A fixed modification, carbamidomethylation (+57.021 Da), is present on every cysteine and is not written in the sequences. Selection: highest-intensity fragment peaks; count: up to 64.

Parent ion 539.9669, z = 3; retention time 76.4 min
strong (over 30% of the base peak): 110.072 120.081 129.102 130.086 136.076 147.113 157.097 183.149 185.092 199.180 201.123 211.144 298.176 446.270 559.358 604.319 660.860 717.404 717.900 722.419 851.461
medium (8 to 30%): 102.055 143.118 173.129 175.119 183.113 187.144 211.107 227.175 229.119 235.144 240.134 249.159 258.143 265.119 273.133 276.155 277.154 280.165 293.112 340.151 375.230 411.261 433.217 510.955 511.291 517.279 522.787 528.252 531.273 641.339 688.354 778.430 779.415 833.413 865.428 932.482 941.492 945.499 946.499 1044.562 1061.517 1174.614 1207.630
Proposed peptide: SPLLYVTRPSEVEK, near certain, 99%
Chemical formula: C73H120N18O23
Theoretical neutral mass: 1616.8774 Da
Mass error: +0.9 ppm
Share of listed intensity explained: 64%
Cleavages seen: 9 of 13
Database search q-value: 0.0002
Taxon: Mus musculus
Fragment assignments: 102.055 [Imm-E], 129.102 [y1-H2O], 130.086 [y1-NH3], 136.076 [Imm-Y], 147.113 [y1], 157.097 [a2], 173.129 [internal VT-CO], 183.113 [internal VT-H2O], 183.149 [internal PL-CO], 185.092 [b2], 199.180 [internal LL-CO], 201.123 [internal VT], 211.144 [internal PL], 227.175 [internal LL], 249.159 [internal LY-CO], 258.143 [y2-H2O], 276.155 [y2], 277.154 [internal LY], 280.165 [b3-H2O], 298.176 [b3], 411.261 [b4], 510.955 [y13 3+], 511.291 [y13 3+ iso1], 522.787 [y9 2+], 604.319 [y10 2+], 660.860 [y11 2+], 688.354 [y6], 717.404 [y12 2+], 717.900 [y12 2+ iso1], 945.499 [y8], 1044.562 [y9], 1207.630 [y10]
Likely also present: EVEYIALSR [z=2] - 175.119 [y1], 229.119 [b2], 446.270 [y4], 559.358 [y5], 722.419 [y6], 851.461 [y7]

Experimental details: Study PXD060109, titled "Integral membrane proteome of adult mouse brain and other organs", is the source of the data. Material from Mus musculus was analysed. Sample details: genotype: wild type; material: intestine; extract: integral membrane fraction (carbonate-extracted); time: adult. Protease: trypsin.